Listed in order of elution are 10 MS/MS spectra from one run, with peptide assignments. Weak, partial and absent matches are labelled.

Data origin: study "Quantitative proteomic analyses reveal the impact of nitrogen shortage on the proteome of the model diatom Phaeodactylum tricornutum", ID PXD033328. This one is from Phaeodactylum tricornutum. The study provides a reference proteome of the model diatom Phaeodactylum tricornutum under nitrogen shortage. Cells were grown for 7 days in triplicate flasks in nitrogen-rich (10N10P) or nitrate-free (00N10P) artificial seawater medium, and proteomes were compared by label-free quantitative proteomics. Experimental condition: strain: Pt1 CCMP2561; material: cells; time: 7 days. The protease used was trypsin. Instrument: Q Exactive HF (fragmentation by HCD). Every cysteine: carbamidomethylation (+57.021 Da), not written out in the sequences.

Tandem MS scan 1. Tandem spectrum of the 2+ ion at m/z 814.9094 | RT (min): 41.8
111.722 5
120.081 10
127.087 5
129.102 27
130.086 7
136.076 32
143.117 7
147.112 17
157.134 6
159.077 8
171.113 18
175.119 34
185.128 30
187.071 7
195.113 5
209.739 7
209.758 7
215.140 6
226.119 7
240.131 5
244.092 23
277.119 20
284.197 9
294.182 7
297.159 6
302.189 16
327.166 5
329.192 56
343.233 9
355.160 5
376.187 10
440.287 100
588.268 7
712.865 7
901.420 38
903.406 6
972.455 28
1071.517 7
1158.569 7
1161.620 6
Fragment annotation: a2 at 157.134 | y1 at 175.119 | b2 at 185.128 | b3 at 284.197 | y3 at 329.192 | y8 at 901.420 | y9 at 972.455 | y10 at 1071.517
Candidates:
- LAVADSVAPTCVDGPR via the M+1 peak (prob. 99%)
Calculated mass: 1626.8036 Da
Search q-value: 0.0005
From protein: Glycosyl transferase CAP10 domain-containing protein (PHATRDRAFT_44629, B7FUQ9)
Species: Phaeodactylum tricornutum

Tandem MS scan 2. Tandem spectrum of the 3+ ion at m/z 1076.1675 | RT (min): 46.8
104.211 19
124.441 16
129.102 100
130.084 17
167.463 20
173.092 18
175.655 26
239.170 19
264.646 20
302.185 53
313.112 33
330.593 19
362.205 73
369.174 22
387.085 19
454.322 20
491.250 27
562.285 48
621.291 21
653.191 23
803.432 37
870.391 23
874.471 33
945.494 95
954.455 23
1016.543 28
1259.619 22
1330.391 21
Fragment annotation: y1-H2O at 129.102 | y1-NH3 at 130.084 | a2 at 173.092 | y3 at 362.205 | y4 at 491.250 | y5 at 562.285 | y7 at 803.432 | y8 at 874.471 | y9 at 945.494 | y10 at 1016.543
Candidates:
- AEKQEEFNNM(+15.99)ALSQGGSEGNAAAALQAETNK via the M+2 peak (prob. 45%)
- AEKQEEFNNM(+15.99)ALSQGGSEGN(+0.98)AAAALQAETNK via the M+1 peak (prob. 10%)

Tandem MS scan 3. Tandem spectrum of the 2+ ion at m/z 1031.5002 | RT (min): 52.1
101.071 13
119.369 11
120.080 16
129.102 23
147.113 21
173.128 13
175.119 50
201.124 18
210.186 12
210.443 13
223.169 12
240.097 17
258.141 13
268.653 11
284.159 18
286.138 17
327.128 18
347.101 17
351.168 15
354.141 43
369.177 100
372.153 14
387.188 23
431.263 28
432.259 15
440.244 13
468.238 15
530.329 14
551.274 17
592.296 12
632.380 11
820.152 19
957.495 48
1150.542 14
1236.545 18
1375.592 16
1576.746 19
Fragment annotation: imm(Q) at 101.071 | y1-H2O at 129.102 | y1 at 147.113 | a3 at 258.141 | b3 at 286.138 | internal PND at 327.128 | b4-H2O at 369.177 | b4 at 387.188 | y4 at 431.263 | b5-H2O at 468.238 | y5 at 530.329 | y9 at 957.495 | y12 at 1375.592
Candidates:
- DGLTVTVECEPNDTVGQVK via the M+1 peak (prob. 90%)
Calculated mass: 2059.9732 Da
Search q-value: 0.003
From protein: UBL3-like ubiquitin domain-containing protein (PHATRDRAFT_46277, B7G0P2)
Species: Phaeodactylum tricornutum

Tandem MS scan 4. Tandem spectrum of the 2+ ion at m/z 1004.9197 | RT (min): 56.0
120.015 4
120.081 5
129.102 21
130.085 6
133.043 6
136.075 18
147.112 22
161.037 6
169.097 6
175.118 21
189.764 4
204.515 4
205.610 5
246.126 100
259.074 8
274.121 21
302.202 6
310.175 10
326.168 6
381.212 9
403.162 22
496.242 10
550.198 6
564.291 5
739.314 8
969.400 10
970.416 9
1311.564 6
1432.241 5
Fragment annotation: imm(F) at 120.081 | y1-H2O at 129.102 | y1-NH3 at 130.085 | a1 at 133.043 | imm(Y) at 136.075 | y1 at 147.112 | a2 at 246.126 | b2 at 274.121 | y2 at 310.175 | y3 at 381.212 | b3 at 403.162 | y4 at 496.242 | b4 at 550.198 | y11 at 1311.564
Candidates:
- CIEM(+15.99)FNDLTENEDAYK via the M+1 peak (prob. 99%)
Calculated mass: 2006.8238 Da
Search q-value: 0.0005
From protein: Heat shock protein 90 (Q5DK78)
Species: Phaeodactylum tricornutum

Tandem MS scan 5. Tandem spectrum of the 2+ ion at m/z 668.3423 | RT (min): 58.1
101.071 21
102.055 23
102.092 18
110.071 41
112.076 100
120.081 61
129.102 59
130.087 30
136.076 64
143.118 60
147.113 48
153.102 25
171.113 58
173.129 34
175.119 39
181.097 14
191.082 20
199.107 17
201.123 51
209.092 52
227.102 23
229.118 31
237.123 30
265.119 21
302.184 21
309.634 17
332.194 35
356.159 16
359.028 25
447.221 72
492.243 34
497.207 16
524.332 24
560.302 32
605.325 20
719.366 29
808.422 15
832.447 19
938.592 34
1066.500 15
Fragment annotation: imm(Q) at 101.071 | imm(E) at 102.055 | imm(F) at 120.081 | y1-H2O at 129.102 | y1-NH3 at 130.087 | a2 at 143.118 | y1 at 147.113 | b2-H2O at 153.102 | b2 at 171.113 | y3 at 332.194 | y4 at 447.221 | y5 at 560.302 | y7 at 808.422 | y9 at 1066.500
Candidates:
- GLVEETFLN(+0.98)GQK (prob. 99%)
Calculated mass: 1334.6718 Da
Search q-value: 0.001
From protein: Uncharacterized protein (PTTT1_LOCUS33572, A0A8J9SAB1)
Species: Phaeodactylum tricornutum

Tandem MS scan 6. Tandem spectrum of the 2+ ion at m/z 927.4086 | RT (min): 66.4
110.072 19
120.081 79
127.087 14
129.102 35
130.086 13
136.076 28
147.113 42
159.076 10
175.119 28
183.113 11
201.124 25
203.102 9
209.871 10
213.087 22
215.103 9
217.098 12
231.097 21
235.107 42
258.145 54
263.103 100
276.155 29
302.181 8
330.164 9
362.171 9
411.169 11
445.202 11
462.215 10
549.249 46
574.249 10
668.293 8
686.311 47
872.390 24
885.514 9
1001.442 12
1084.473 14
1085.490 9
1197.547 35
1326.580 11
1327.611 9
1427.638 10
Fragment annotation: imm(H) at 110.072 | imm(F) at 120.081 | y1-H2O at 129.102 | y1-NH3 at 130.086 | y1 at 147.113 | internal SA at 159.076 | internal VT-H2O at 183.113 | internal VT at 201.124 | internal TE-CO at 203.102 | internal TE-H2O at 213.087 | internal DV at 215.103 | internal TE at 231.097 | a2 at 235.107 | y2-H2O at 258.145 | b2 at 263.103 | y2 at 276.155 | internal VTE at 330.164 | b3 at 362.171 | y4 at 462.215 | y5 at 549.249 | b5-H2O at 574.249 | y6 at 686.311 | y7 at 872.390 | y9-CH4SO at 1084.473 | y10-CH4SO at 1197.547 | y12-CH4SO at 1427.638
Candidates:
- FDVTELM(+15.99)EWHSADEK via the M+1 peak (prob. 99%)
Calculated mass: 1851.7985 Da
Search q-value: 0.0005
From protein: Small ribosomal subunit protein eS1 (PHATRDRAFT_17545, B7FPM3)
Species: Phaeodactylum tricornutum

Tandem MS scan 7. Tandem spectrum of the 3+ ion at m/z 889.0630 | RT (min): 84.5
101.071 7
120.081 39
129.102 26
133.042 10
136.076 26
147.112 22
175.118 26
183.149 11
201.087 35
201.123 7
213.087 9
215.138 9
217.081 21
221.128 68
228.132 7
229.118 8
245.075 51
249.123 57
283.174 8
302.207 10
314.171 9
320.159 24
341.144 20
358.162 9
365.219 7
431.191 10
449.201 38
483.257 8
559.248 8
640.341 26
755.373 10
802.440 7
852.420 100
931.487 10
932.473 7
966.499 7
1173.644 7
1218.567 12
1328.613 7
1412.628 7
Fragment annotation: imm(Q) at 101.071 | imm(F) at 120.081 | imm(C(cam)) at 133.042 | y1 at 175.118 | a2 at 217.081 | b2 at 245.075 | b3 at 358.162 | y11 at 1218.567 | y13 at 1412.628
Candidates:
- DELCPGGVEFFGHGDAQDLDSLER via the M+2 peak (prob. 55%)

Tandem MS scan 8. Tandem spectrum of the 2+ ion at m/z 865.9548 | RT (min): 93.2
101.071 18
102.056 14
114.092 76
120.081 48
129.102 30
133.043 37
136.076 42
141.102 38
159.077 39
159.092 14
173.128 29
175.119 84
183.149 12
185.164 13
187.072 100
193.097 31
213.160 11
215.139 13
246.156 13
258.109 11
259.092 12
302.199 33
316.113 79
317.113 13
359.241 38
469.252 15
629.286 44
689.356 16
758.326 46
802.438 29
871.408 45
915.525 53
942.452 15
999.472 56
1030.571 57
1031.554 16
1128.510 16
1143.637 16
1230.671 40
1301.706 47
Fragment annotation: imm(E) at 102.056 | a2 at 159.077 | y1 at 175.119 | b2 at 187.072 | y2 at 246.156 | internal EE at 259.092 | b3 at 316.113 | y3 at 359.241 | y6 at 689.356 | y7 at 802.438 | y8 at 915.525 | y10 at 1143.637 | y11 at 1230.671 | y12 at 1301.706
Candidates:
- GEEIASLDILNTDLAR via the M+1 peak (prob. 99%)
Calculated mass: 1728.8894 Da
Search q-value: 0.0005
From protein: Mitotic spindle assembly checkpoint protein (Pt-MAD1, B7G3F6)
Species: Phaeodactylum tricornutum

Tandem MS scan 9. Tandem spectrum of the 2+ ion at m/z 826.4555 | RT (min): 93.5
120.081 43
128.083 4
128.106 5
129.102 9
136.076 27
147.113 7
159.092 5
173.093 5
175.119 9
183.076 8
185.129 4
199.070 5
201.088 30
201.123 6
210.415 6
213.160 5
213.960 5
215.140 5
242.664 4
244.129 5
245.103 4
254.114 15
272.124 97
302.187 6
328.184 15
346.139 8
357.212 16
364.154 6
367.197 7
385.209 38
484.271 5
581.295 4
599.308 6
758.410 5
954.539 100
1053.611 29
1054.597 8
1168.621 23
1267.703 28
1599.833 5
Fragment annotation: a2 at 173.093 | y1 at 175.119 | b2-H2O at 183.076 | internal AI at 185.129 | b2 at 201.088 | internal IV at 213.160 | a3 at 244.129 | b3-H2O at 254.114 | b3 at 272.124 | internal IVD at 328.184 | a4 at 357.212 | b4-H2O at 367.197 | b4 at 385.209 | b5 at 484.271 | b6-H2O at 581.295 | b6 at 599.308 | y7 at 758.410 | y9 at 954.539 | y10 at 1053.611 | y11 at 1168.621 | y12 at 1267.703
Candidates:
- (+42.01)-TGAIVDVPVGNELLGR (prob. 80%)

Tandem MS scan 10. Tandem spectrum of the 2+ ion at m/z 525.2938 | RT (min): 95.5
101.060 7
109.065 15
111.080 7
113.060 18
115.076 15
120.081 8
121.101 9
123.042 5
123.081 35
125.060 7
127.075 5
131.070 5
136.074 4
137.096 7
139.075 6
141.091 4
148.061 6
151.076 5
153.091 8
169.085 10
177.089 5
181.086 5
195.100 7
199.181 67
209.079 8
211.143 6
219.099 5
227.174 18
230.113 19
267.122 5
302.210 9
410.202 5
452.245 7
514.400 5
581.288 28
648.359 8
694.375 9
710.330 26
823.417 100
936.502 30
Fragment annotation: y1 at 148.061 | a2 at 199.181 | y2 at 219.099 | b2 at 227.174 | y7 at 710.330 | y8 at 823.417 | y9 at 936.502
Candidates:
- ILLEVLGAAE, carrying a sodium ion in place of a proton (+21.982 Da) at an undetermined site (prob. 60%)